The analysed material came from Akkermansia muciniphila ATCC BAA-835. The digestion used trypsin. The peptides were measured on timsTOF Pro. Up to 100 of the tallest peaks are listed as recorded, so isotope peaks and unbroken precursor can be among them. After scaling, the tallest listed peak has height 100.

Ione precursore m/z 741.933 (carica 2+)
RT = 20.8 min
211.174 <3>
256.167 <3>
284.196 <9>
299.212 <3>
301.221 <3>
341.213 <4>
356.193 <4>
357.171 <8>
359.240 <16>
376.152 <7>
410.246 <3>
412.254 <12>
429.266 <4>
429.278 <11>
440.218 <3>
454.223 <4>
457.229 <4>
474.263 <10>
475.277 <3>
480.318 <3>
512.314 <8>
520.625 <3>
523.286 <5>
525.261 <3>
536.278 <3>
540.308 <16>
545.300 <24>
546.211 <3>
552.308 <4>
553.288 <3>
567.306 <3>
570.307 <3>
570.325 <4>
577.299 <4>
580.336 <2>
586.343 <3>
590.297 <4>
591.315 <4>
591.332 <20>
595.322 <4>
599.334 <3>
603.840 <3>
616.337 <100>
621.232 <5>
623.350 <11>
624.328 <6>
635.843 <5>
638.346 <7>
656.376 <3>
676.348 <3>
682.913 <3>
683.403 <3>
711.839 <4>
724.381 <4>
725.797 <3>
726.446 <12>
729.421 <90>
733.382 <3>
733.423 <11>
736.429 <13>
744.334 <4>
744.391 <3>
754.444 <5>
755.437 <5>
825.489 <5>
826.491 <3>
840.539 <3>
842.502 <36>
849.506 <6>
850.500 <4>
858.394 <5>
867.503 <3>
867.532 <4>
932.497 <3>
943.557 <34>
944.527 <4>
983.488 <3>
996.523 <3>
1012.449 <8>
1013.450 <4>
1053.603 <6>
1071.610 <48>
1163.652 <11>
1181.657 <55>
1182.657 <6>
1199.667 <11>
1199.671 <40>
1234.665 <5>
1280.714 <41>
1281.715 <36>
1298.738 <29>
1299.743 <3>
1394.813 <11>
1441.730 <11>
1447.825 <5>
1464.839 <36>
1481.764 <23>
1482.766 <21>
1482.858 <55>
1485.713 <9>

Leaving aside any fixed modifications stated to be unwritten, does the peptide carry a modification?
No, none to report.

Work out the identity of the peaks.
359.24	y3+ +LAR
474.26	y4+ +D
545.30	y5+ +A
616.34	y6+ +A
729.42	y7+ +L
842.50	y8+ +L
943.56	y9+ +T
1071.61	y10+ +Q
1199.67	y11+ +Q
1298.74	y12+ +V
284.20	b3+ +ALV
412.25	b4+ +Q
540.31	b5+ +Q
754.44	b7+ +TL
867.53	b8+ +L
825.49	y8-NH3+
1053.60	y10-H2O+
1181.66	y11-H2O+
591.33	y11-H2O++
1280.71	y12-H2O+
1394.81	y13-NH3+
523.29	b5-NH3+
623.35	b6-H2O+
624.33	b6-NH3+
736.43	b7-H2O+
849.51	b8-H2O+
512.31	a5+
726.45	a7+
733.42	precursor-NH3++
1482.86	precursor+
256.17	LAA internal
356.19	VQQ internal
826.49	y8-NH3+ 13C
1182.66	y11-H2O+ 13C
1281.72	y12-H2O+ 13C
1299.74	y12+ 13C

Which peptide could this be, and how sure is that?
* ALVQQTLLAADLAR [near certain]

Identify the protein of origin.
site-specific DNA-methyltransferase (adenine-specific) (Amuc_1915, B2UNL2), residues 653 to 666.

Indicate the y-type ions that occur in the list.
y3, y4, y5, y6, y7, y8, y9, y10, y11 and y12.